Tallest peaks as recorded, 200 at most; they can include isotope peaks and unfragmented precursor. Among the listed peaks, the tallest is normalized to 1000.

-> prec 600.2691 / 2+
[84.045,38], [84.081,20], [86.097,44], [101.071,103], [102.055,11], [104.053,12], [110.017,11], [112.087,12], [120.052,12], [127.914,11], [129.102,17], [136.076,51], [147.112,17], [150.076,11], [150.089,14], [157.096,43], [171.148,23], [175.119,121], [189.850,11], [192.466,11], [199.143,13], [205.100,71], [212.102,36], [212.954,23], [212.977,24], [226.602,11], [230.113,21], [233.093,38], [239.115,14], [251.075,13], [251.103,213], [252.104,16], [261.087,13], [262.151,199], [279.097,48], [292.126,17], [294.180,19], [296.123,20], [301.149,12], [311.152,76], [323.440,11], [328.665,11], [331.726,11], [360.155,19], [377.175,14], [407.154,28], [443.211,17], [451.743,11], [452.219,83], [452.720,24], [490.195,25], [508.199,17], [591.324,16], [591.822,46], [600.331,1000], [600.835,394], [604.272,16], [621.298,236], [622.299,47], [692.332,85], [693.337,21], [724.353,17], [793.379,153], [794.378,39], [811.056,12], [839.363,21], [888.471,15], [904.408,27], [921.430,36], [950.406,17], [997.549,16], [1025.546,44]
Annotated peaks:
* 84.045 = imm Q-NH3
* 101.071 = imm Q
* 112.087 = imm R-NH3
* 136.076 = imm Y
* 175.119 = y1+
* 212.102 = internal QT-H2O
* 230.113 = internal QT
* 251.103 = a2+
* 252.104 = a2+ isotope
* 261.087 = b2-H2O+
* 262.151 = y2+
* 279.097 = b2+
* 292.126 = internal YQ
* 301.149 = internal QTA
* 311.152 = y5++
* 360.155 = y3-NH3+
* 377.175 = y3+
* 407.154 = b3+
* 452.219 = y8-H2O++
* 452.720 = y8-H2O++ isotope
* 490.195 = b4-H2O+
* 508.199 = b4+
* 604.272 = y5-NH3+
* 621.298 = y5+
* 622.299 = y5+ isotope
* 692.332 = y6+
* 693.337 = y6+ isotope
* 793.379 = y7+
* 794.378 = y7+ isotope
* 904.408 = y8-NH3+
* 921.430 = y8+
Top hit: N[Deamidated]YQTAPFDSR [secure, 98%]
Modifications: deamidation on N1; Calculated monoisotopic mass: 1198.5255 Da; Precursor mass error: -1.5 ppm; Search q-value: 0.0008; Protein match: Cytochrome c oxidase subunit 6B1 (COX6B1, P00429); Location: 11-20; Protein's organism: Bos taurus

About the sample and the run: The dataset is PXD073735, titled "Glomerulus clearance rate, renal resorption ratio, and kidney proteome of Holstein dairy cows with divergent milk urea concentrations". The sample originates from Bos taurus. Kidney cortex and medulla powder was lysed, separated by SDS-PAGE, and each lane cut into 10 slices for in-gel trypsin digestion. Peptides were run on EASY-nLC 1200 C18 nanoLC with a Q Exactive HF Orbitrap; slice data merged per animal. Protein digestion was performed with trypsin. MS used: Q Exactive HF.